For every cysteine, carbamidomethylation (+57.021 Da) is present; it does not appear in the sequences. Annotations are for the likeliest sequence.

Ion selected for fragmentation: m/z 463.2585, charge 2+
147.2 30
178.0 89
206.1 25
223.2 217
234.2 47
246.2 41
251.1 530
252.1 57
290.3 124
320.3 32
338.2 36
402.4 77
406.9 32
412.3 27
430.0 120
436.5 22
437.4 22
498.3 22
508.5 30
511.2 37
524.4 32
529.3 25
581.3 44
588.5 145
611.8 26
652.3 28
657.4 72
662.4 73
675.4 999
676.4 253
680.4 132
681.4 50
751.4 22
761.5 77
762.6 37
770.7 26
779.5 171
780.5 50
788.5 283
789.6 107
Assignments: 147.2 is y1+ +K, 246.2 is y2+ +V, 402.4 is y4+ +GV, 588.5 is y6+ +GE, 675.4 is y7+ +S, 788.5 is y8+ +L, 251.1 is b2+ +HL, 524.4 is b5+ +SGE, 581.3 is b6+ +G, 680.4 is b7+ +V, 779.5 is b8+ +V, 657.4 is y7-H2O+, 320.3 is b3-H2O+, 662.4 is b7-H2O+, 761.5 is b8-H2O+, 223.2 is a2+, 676.4 is y7+ M+1, 681.4 is b7+ M+1, 762.6 is b8-H2O+ M+1, 780.5 is b8+ M+1, 789.6 is y8+ M+1
Matches: {"HLSGEGVVK": "99%"}
Mods: none
Chemical formula: C40H68N12O13
Precursor mass error: -0.5 ppm
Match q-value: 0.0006
Protein match: Enolase (eno, P37869)
Protein positions: 257-265
Organism: Bacillus subtilis
Precursor neutral mass: 924.502 Da
Peptide ends: one end was not made by the enzyme
Residues whose order the peaks leave open: G4-E5

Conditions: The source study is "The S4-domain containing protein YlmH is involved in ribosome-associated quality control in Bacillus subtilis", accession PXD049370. The sample comes from Bacillus subtilis subsp. subtilis str. 168. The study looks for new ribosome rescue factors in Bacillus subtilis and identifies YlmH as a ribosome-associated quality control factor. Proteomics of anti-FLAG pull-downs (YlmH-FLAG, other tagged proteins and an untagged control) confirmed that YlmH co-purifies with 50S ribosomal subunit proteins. Sample details: strain: 168; material: cells; medium: LB; extract: anti-FLAG affinity pull-down, in-gel tryptic digest. Enzyme: trypsin. Analysis was carried out on Q Exactive Plus. Fragment tolerance: 0.5 m/z.